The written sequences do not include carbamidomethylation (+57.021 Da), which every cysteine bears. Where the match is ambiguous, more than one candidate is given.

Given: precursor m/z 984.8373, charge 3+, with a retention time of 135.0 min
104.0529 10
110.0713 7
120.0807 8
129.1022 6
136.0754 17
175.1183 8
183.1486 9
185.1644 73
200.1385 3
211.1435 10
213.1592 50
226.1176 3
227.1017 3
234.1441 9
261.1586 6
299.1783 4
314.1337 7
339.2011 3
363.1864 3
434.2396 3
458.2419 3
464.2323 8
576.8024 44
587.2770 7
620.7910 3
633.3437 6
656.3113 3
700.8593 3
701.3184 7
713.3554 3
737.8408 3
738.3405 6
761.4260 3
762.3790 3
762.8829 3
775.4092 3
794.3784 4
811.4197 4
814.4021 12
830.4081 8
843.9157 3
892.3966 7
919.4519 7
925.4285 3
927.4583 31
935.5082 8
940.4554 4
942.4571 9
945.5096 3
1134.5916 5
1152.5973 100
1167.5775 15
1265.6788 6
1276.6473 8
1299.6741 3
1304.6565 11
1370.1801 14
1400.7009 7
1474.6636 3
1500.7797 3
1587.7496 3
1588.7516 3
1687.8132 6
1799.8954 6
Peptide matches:
* LVMGGPQQLYHLDAYIPLQINSHESK via the M+1 peak (confidence 90%)
Theoretical neutral mass: 2950.5011 Da
Share of listed intensity explained: 69%
Bonds covered: 12 of 25
Organism: Homo sapiens
Neutral mass: 2951.490 Da (M+1 peak)
Order not fixed by the main ion series: L1-V2, P6-A14, P17-L18, S22-H23, S25-K26
What each peak is:
104.0529 10 immonium M
110.0713 7 immonium H
120.0807 8 n/a
129.1022 6 y1-H2O
136.0754 17 immonium Y
175.1183 8 n/a
183.1486 9 internal IP-CO
185.1644 73 a2
200.1385 3 n/a
211.1435 10 internal IP
213.1592 50 b2
226.1176 3 internal PQ
227.1017 3 n/a
234.1441 9 y2
261.1586 6 n/a
299.1783 4 n/a
314.1337 7 n/a
339.2011 3 internal PLQ
363.1864 3 y3
434.2396 3 n/a
458.2419 3 b5
464.2323 8 n/a
576.8024 44 y10²⁺
587.2770 7 y5
620.7910 3 n/a
633.3437 6 y11²⁺
656.3113 3 n/a
700.8593 3 n/a
701.3184 7 y6
713.3554 3 n/a
737.8408 3 n/a
738.3405 6 n/a
761.4260 3 n/a
762.3790 3 b14²⁺
762.8829 3 b14²⁺+i
775.4092 3 n/a
794.3784 4 b8-NH3
811.4197 4 n/a
814.4021 12 y7
830.4081 8 n/a
843.9157 3 b15²⁺
892.3966 7 n/a
919.4519 7 n/a
925.4285 3 y8-NH3
927.4583 31 n/a
935.5082 8 n/a
940.4554 4 n/a
942.4571 9 y8
945.5096 3 n/a
1134.5916 5 y10-H2O
1152.5973 100 y10
1167.5775 15 n/a
1265.6788 6 y11
1276.6473 8 n/a
1299.6741 3 n/a
1304.6565 11 y23²⁺
1370.1801 14 y24²⁺
1400.7009 7 n/a
1474.6636 3 n/a
1500.7797 3 n/a
1587.7496 3 n/a
1588.7516 3 n/a
1687.8132 6 n/a
1799.8954 6 b16

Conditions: The sample under study is from Homo sapiens. Sample conditions: method: strong cation exchange fractionation; extract: strong cation exchange peptide fraction; fraction: SCX fraction X. Digestion: trypsin. Fragmentation = HCD.